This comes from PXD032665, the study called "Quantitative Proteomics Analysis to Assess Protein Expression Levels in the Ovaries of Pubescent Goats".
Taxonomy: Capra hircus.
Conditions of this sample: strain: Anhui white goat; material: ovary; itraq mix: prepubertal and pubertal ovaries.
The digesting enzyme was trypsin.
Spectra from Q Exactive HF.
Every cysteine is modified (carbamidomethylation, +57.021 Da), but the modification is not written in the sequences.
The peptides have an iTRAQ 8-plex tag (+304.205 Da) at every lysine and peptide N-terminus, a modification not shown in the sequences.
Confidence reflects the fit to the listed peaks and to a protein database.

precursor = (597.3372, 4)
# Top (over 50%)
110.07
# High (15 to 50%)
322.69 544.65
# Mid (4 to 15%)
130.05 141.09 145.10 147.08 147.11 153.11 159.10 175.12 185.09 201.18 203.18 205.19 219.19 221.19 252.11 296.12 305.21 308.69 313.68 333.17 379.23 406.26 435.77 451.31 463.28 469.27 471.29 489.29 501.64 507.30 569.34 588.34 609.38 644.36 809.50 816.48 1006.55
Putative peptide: TTHLIAKEEMIHNLQ (confidence 99%)
Mods: only the fixed ones; Molecular formula: C91[13C]14H176N28[15N]2O30S; Theoretical neutral mass: 2385.3300 Da; Error: -4.3 ppm; Backbone bonds with an ion: 10 of 14; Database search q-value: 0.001; Source protein: 26S proteasome non-ATPase regulatory subunit 12 (PSMD12, A0A452G300); Species: Capra hircus
Annotated peaks:
147.08,y1
406.26,b1
507.30,b2
644.36,b3
322.69,b3^2+
379.23,b4^2+
435.77,b5^2+
471.29,b6^2+
501.64,b8^3+
816.48,b9^2+
544.65,b9^3+
588.34,b10^3+
130.05,y1-17
489.29,b2-18
313.68,b3-18^2+
252.11,HN internal
110.07,imm H
305.21,cleaved tag